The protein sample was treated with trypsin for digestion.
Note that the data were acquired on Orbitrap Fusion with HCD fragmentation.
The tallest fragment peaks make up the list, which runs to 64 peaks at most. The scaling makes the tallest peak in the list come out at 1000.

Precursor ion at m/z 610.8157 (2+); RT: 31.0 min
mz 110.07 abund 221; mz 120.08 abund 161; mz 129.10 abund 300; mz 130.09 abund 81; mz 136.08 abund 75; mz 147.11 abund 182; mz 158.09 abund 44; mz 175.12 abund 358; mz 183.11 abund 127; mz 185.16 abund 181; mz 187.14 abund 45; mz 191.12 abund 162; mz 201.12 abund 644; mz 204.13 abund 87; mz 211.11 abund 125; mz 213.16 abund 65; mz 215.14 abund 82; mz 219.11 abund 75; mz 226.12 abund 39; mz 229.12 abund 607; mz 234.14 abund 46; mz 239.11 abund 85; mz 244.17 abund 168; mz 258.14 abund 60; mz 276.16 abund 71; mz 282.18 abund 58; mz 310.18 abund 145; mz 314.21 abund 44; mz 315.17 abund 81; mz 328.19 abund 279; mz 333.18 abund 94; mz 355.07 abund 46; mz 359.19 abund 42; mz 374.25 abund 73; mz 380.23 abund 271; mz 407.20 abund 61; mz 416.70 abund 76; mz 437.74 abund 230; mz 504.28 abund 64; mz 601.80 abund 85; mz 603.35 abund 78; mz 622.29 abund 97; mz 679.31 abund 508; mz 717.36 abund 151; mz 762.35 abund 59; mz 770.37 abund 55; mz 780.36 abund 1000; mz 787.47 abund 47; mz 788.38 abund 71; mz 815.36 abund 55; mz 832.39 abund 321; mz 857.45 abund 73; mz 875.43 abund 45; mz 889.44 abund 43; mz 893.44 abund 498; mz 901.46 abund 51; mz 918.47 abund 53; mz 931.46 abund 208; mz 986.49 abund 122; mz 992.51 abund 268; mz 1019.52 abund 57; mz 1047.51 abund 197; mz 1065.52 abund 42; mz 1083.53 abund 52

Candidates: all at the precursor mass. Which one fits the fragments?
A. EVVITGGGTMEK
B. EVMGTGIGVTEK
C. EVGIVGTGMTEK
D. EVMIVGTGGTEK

A, peptide EVVITGGGTMEK.

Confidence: 0.99
Peak identities: {"y1": 147.11, "y2": 276.16, "y3": 407.20, "y6": 622.29, "y7": 679.31, "y8": 780.36, "y9": 893.44, "y10": 992.51, "b2": 229.12, "b3": 328.19, "y1-18": 129.10, "y1-17": 130.09, "y2-18": 258.14, "y8-18": 762.35, "y9-18": 875.43, "b2-18": 211.11, "b3-18": 310.18, "a2": 201.12, "internal VI-28": 185.16, "internal IT-28": 187.14, "internal VI": 213.16, "internal IT": 215.14, "internal VIT": 314.21}